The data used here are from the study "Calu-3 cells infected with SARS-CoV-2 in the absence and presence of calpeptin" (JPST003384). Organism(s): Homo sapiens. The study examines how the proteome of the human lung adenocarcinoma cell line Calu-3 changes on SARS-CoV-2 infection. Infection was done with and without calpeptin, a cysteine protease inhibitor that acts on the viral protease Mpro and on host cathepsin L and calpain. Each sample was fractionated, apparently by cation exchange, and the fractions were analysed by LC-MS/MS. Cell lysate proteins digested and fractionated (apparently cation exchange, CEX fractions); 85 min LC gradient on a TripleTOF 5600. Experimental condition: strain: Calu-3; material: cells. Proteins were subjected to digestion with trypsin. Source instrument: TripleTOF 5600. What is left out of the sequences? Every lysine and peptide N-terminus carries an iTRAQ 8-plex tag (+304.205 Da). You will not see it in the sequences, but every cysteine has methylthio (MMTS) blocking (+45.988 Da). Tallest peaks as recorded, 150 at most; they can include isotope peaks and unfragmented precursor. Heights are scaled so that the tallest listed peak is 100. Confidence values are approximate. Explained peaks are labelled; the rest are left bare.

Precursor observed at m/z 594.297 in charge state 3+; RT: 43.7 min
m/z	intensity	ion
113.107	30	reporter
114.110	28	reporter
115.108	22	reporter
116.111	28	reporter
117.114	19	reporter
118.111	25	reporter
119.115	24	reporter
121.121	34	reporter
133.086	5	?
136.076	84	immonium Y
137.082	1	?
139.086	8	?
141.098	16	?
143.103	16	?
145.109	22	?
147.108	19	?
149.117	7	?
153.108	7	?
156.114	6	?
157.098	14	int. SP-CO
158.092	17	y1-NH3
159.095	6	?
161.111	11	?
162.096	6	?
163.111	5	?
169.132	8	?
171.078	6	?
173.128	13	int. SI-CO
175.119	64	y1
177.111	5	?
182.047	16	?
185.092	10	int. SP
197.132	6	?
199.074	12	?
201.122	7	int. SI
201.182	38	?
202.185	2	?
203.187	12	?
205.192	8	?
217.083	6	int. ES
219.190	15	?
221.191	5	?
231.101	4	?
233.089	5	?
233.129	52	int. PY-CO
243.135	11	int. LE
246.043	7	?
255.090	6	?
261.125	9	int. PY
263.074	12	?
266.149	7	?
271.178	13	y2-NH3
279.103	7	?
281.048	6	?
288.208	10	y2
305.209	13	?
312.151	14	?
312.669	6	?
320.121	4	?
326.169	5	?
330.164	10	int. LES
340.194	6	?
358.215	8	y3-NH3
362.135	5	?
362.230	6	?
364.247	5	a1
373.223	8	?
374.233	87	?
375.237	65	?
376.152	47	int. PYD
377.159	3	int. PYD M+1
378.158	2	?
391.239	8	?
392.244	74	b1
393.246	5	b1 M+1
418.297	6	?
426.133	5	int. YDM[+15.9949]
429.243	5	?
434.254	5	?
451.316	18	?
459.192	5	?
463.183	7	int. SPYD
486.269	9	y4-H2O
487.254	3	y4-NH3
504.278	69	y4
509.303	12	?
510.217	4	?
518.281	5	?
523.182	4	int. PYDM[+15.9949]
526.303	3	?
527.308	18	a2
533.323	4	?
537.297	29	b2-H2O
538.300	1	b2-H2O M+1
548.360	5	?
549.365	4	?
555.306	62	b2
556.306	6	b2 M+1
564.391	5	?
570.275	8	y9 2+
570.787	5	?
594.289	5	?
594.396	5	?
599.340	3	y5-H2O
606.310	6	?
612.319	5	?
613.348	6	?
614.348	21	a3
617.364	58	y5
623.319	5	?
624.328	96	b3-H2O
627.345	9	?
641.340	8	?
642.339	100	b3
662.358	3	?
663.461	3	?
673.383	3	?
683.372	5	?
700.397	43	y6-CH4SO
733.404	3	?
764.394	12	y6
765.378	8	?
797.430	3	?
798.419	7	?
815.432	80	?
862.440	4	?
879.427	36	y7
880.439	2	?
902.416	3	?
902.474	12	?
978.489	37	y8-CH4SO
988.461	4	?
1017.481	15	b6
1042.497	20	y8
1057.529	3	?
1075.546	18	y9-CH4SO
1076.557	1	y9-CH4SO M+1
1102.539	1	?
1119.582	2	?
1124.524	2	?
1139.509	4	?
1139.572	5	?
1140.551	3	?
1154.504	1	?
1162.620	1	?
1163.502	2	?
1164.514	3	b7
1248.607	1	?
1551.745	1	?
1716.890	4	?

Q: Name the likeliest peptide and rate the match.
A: SYSPYDM[+15.9949]LESIR
Posterior probability: 0.99

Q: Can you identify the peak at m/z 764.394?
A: The identity of the m/z 764.394 peak is y6: the last 6 residues (MLESIR), charge 1+.

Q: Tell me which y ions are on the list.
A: y1, y2, y4, y5, y6, y7, y8 and y9.

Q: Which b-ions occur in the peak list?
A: b1, b2, b3, b6 and b7.